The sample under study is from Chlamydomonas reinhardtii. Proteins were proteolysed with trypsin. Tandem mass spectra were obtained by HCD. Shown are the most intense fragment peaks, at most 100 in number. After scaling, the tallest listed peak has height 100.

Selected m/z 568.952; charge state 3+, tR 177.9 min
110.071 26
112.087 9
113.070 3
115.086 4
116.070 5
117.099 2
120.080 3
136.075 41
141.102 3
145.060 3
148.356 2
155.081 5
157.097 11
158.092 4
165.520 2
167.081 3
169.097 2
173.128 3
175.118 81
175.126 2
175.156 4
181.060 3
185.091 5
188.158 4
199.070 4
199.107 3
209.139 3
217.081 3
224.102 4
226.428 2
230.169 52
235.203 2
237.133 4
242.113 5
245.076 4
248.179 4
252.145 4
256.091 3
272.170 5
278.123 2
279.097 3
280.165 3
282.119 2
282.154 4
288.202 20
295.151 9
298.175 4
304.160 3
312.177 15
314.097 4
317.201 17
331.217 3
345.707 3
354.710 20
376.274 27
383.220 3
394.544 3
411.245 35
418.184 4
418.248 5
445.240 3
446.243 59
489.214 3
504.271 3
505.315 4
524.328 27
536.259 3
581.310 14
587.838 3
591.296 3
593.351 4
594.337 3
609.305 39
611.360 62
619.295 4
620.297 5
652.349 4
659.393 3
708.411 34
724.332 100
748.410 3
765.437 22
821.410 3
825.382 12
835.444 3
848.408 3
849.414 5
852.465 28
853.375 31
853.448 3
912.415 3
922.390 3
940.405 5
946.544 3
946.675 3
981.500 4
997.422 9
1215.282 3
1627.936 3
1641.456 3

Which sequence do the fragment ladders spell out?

Neutral mass 1703.834 Da (precursor m/z 568.952, 3+).

In the y series, reading runs from the C-terminus and begins at water plus a proton (19.018):
y1 175.118: +156.100 = R
y2 312.177: +137.059 = H
y3 411.245: +99.068 = V
y4 524.328: +113.083 = L/I
y5 611.360: +87.032 = S
y6 708.411: +97.051 = P
y7 765.437: +57.026 = G
y8 852.465: +87.028 = S
y9 981.500: +129.035 = E
From the last y ion to the intact peptide (MH+): 723.34 = residues not identified by this step

With a proton (1.007) as the starting point, the b ladder from the N-terminus reads:
b1 317.201: +316.194 = S with the terminal +229.16
b2 446.243: +129.042 = E
b3 609.305: +163.062 = Y
b4 724.332: +115.027 = D
b5 853.375: +129.043 = E
b6 940.405: +87.030 = S
b7 997.422: +57.017 = G

The spectrum is assigned to [TMT6plex]-SEYDESGPSIVHR, calculated mass 1703.832 Da. The mass differences alone cannot distinguish L from I.

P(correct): 99%
Ions assigned: 175.118 -> y1, 312.177 -> y2, 411.245 -> y3, 524.328 -> y4, 611.360 -> y5, 708.411 -> y6, 354.710 -> y6++, 765.437 -> y7, 383.220 -> y7++, 852.465 -> y8, 981.500 -> y9, 317.201 -> b1, 446.243 -> b2, 609.305 -> b3, 724.332 -> b4, 853.375 -> b5, 940.405 -> b6, 997.422 -> b7, 158.092 -> y1-NH3, 295.151 -> y2-NH3, 593.351 -> y5-H2O, 594.337 -> y5-NH3, 345.707 -> y6-H2O++, 748.410 -> y7-NH3, 835.444 -> y8-NH3, 591.296 -> b3-H2O, 922.390 -> b6-H2O, 418.248 -> a2, 581.310 -> a3, 825.382 -> a5, 912.415 -> a6, 145.060 -> SG internal, 155.081 -> GP internal, 157.097 -> PS-CO internal, 167.081 -> PS-H2O internal, 185.091 -> PS internal, 199.070 -> ES-H2O internal, 209.139 -> VH-CO internal, 217.081 -> ES internal, 224.102 -> SGP-H2O internal, 237.133 -> VH internal, 242.113 -> SGP internal, 245.076 -> DE internal, 279.097 -> YD internal, 280.165 -> PSI-H2O internal, 298.175 -> PSI internal, 110.071 -> H immonium, 112.087 -> R-NH3 immonium, 136.075 -> Y immonium, 230.169 -> cleaved tag